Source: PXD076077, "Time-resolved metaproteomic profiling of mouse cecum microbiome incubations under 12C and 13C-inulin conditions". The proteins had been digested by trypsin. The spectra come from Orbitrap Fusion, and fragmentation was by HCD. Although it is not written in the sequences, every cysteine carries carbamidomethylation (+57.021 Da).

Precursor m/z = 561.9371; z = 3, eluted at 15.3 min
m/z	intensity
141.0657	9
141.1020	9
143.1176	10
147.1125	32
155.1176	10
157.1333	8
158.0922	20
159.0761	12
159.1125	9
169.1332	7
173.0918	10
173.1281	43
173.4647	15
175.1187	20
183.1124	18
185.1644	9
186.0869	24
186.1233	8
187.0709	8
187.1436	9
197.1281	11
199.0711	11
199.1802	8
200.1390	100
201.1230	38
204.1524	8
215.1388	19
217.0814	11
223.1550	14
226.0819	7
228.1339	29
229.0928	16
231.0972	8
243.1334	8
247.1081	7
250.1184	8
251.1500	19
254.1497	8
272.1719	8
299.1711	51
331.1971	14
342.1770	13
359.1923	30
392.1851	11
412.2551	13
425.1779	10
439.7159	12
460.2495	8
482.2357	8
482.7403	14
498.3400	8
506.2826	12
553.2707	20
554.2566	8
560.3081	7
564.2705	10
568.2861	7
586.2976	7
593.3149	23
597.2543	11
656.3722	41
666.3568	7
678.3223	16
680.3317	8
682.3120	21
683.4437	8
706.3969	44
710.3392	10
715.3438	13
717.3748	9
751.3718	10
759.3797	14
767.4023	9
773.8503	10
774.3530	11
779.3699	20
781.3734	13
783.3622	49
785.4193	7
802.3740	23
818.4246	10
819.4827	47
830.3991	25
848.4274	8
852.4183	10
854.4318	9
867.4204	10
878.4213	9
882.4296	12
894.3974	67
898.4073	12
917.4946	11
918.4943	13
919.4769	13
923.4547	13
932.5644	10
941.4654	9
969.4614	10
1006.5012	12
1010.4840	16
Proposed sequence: HLFTSESVTEGHPDK
Assignment confidence: 0.99
Mods: none
Molecular formula: C73H110N20O26
Precursor error: -0.3 ppm
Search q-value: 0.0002
Precursor neutral mass: 1682.789 Da
Order not fixed by the main ion series: H1-L2, F3-S5, G11-H12, P13-D14
Peaks accounted for: 147.1125 = y1; 359.1923 = y3; 553.2707 = y5; 682.3120 = y6; 783.3622 = y7; 392.1851 = y7^2+; 882.4296 = y8; 969.4614 = y9; 251.1500 = b2; 586.2976 = b5; 715.3438 = b6; 802.3740 = b7; 568.2861 = b5-H2O; 223.1550 = a2